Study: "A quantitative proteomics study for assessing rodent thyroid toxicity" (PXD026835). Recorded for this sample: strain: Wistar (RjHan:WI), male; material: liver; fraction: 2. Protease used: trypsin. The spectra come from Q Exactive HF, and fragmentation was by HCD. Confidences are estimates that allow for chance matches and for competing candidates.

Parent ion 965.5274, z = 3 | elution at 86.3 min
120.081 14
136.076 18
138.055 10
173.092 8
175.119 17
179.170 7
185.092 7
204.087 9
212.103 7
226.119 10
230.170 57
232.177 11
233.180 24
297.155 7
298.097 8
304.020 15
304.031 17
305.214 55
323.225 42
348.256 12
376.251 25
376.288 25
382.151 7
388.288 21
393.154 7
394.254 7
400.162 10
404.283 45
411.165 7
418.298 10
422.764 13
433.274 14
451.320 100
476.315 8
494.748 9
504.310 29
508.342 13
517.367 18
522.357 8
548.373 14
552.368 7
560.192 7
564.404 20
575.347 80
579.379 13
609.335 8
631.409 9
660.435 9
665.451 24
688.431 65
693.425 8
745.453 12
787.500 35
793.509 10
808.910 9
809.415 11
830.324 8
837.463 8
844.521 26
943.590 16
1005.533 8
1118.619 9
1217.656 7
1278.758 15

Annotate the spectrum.
451.320 (y1); 564.404 (y2); 665.451 (y3); 793.509 (y4); 1278.758 (y9); 376.251 (b1); 433.274 (b2); 504.310 (b3); 575.347 (b4); 688.431 (b5); 787.500 (b6); 844.521 (b7); 943.590 (b8); 1217.656 (b10); 808.910 (b13 2+); 348.256 (a1); 476.315 (a3); 660.435 (a5); 185.092 (internal PS); 298.097 (internal C(cam)H); 400.162 (internal HFD); 560.192 (internal C(cam)HFD); 120.081 (immonium F); 305.214 (cleaved tag); 809.415 (b13 2+ 13C)

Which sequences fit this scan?
(tmtpro)-AGAAIVGVNC(cam)HFDPSTSLQTIK(tmtpro) - almost certain, 99%

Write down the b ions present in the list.
b1, b2, b3, b4, b5, b6, b7, b8, b10 and b13.

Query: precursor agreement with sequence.
The error is -0.5 ppm relative to the theoretical m/z of 965.5278.